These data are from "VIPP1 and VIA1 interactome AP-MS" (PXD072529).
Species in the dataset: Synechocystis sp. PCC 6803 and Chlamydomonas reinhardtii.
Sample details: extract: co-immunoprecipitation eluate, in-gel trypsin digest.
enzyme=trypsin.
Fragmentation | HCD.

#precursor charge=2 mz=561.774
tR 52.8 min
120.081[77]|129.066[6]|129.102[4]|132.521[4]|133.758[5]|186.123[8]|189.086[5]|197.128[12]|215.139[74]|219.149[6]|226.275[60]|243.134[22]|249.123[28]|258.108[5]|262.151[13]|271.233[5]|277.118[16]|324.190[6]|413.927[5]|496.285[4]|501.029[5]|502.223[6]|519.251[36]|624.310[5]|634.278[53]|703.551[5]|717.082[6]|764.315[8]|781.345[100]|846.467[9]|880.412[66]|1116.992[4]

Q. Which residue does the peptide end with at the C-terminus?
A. R (arginine).

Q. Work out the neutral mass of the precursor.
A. The neutral mass is 1121.533 Da, from (m/z − 1.00728) × 2.

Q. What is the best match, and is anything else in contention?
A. EIVFDQESR (prob. 99%)

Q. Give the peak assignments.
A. imm. F = 120.081, a2 = 215.139, b2 = 243.134, QE internal = 258.108, y2 = 262.151, b3-H2O = 324.190, y4-NH3 = 502.223, y4 = 519.251, y5 = 634.278, y6-NH3 = 764.315, y6 = 781.345, y7 = 880.412

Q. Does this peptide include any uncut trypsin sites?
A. No site was missed.

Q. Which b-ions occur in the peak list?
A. b2.